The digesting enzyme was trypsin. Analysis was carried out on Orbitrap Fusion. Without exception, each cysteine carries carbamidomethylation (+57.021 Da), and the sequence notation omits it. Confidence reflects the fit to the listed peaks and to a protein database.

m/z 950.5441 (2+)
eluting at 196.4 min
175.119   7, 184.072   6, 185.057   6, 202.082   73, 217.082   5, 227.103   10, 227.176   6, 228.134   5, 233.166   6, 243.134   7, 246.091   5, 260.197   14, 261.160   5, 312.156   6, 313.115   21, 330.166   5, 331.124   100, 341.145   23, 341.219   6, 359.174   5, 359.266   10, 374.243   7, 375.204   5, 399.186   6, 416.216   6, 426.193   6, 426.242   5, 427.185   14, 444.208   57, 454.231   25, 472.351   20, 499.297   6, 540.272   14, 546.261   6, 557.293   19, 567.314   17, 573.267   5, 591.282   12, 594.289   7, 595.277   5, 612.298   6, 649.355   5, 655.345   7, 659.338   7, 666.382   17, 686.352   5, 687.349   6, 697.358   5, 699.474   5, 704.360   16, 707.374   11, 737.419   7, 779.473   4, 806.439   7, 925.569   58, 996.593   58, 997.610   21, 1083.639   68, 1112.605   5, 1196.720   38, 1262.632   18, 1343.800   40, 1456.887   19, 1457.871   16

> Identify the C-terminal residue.
Residue: lysine (K).

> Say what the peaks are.
260.197 [y_2 +LK] | 359.266 [y_3 +V] | 472.351 [y_4 +L] | 699.474 [y_6 +NI] | 925.569 [y_8 +PE] | 1083.639 [y_10 +SA] | 1196.720 [y_11 +I] | 1343.800 [y_12 +F] | 1456.887 [y_13 +L] | 202.082 [b_2 +NS] | 331.124 [b_3 +E] | 444.208 [b_4 +I] | 557.293 [b_5 +L] | 704.360 [b_6 +F] | 184.072 [b_2-H2O] | 185.057 [b_2-NH3] | 313.115 [b_3-H2O] | 426.193 [b_4-H2O] | 427.185 [b_4-NH3] | 540.272 [b_5-NH3] | 686.352 [b_6-H2O] | 416.216 [a_4] | 217.082 [int SE] | 227.103 [int PE] | 227.176 [int IL] | 228.134 [int NI] | 233.166 [int LF-CO] | 243.134 [int EI] | 261.160 [int LF] | 312.156 [int SEI-H2O] | 330.166 [int SEI] | 341.145 [int PEN] | 341.219 [int NIL] | 374.243 [int ILF] | 454.231 [int PENI] | 567.314 [int PENIL] | 666.382 [int PENILV]

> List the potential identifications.
#1 NSEILFISAPENILVLK [0.99]